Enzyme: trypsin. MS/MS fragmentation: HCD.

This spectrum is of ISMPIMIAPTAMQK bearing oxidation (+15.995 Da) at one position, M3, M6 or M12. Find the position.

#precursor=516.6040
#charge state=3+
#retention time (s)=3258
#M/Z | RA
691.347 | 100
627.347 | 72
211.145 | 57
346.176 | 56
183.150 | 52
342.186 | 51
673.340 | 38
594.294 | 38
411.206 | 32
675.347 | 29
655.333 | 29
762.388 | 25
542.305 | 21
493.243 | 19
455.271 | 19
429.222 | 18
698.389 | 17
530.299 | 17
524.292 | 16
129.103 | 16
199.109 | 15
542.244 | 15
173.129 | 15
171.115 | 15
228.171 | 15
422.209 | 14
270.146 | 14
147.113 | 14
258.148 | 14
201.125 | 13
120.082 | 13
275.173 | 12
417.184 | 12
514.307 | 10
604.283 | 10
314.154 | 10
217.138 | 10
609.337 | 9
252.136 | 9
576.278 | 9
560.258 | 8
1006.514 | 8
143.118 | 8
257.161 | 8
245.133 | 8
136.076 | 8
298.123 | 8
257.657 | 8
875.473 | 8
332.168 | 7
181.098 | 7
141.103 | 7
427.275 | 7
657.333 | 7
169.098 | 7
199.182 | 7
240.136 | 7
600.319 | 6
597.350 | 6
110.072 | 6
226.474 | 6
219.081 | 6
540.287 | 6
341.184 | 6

y(6)^2+ at 346.176, b(6) at 673.340 and y(6) at 691.347: consistent with M12, not with M6. The site that agrees with y(6)^2+ at 346.176, b(6) at 673.340 and y(6) at 691.347 is M12 and not M3. Answer: M12 (ISMPIMIAPTAM[Oxidation]QK).

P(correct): 99%
Fragment annotation: 129.103 -> y(1)-18, 141.103 -> int AP-28, 147.113 -> y(1), 169.098 -> int AP, 171.115 -> int PT-28, 173.129 -> a(2), 181.098 -> int PT-18, 183.150 -> int PI-28, 199.109 -> int PT, 201.125 -> b(2), 211.145 -> int PI, 217.138 -> int IM-28, 219.081 -> int SM, 245.133 -> int IM, 252.136 -> int APT-18, 257.161 -> y(2)-18, 258.148 -> y(2)-17, 270.146 -> int APT, 275.173 -> y(2), 314.154 -> b(3)-18, 332.168 -> b(3), 341.184 -> int APTA, 342.186 -> int MPI, 346.176 -> y(6)^2+, 411.206 -> b(4)-18, 417.184 -> int PTAM[Oxidation], 422.209 -> y(3), 429.222 -> b(4), 455.271 -> int PIMI, 493.243 -> y(4), 514.307 -> a(5), 524.292 -> b(5)-18, 530.299 -> y(5)-64, 542.305 -> b(5), 576.278 -> y(5)-18, 594.294 -> y(5), 600.319 -> y(11)-17^2+, 627.347 -> y(6)-64, 655.333 -> b(6)-18, 673.340 -> b(6), 691.347 -> y(6), 698.389 -> y(7)-64, 762.388 -> y(7), 875.473 -> y(8), 1006.514 -> y(9)